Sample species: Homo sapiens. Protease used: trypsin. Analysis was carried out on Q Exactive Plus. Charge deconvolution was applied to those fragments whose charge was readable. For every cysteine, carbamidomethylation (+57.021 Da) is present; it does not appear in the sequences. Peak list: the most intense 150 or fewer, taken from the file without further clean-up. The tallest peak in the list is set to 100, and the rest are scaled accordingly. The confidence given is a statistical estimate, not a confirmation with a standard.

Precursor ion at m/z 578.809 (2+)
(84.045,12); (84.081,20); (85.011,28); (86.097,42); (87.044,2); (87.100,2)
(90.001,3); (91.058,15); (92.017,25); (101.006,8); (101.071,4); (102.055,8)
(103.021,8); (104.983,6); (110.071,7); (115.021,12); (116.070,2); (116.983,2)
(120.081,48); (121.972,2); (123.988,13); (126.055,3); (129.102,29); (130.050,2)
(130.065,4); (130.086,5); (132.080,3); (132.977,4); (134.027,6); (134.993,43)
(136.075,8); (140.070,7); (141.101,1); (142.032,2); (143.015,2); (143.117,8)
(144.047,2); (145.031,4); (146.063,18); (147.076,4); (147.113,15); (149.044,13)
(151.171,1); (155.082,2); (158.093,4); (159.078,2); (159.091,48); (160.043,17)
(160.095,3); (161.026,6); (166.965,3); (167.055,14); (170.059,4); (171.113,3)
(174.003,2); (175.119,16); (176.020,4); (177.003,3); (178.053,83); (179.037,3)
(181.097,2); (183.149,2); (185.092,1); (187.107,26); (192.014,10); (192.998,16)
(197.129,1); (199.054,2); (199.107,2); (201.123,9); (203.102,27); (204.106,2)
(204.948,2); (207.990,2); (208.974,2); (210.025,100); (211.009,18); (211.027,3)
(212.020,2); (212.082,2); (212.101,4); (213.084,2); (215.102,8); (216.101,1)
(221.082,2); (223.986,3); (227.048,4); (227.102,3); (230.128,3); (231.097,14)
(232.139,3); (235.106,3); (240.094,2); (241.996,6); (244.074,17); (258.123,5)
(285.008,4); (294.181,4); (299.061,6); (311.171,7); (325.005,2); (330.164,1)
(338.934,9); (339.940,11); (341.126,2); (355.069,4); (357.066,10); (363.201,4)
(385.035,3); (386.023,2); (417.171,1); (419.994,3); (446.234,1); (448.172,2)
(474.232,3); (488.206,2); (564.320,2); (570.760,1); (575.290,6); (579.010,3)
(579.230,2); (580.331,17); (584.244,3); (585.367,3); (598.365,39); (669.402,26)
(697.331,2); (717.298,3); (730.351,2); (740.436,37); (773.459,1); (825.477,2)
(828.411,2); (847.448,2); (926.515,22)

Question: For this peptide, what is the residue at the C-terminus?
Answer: The residue is arginine (R).

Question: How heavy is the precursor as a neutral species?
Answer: M = (m/z − 1.00728) × 2 = 1155.603 Da.

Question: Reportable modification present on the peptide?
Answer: No.

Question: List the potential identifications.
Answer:
1) TEWAAPNVLR: 0.98

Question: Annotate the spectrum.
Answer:
159.091: imm(W)
86.097: imm(L/I)
598.365: y5
740.436: y7
203.102: a2
669.402: y6
926.515: y8
175.119: y1
231.097: b2
84.045: imm(E-H2O)
102.055: imm(E)
311.171: internal-PNV
158.093: y1-NH3
160.095: imm(W)+i
488.206: b4
87.100: imm(L/I)+i
213.084: b2-H2O
204.106: a2+i
417.171: b3

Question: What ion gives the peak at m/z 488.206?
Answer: m/z 488.206, ion b4, the first 4 residues (TEWA), charge 1+.

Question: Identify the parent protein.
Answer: Methanethiol oxidase (SELENBP1, Q13228), residues 202 to 211.

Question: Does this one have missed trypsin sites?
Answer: None.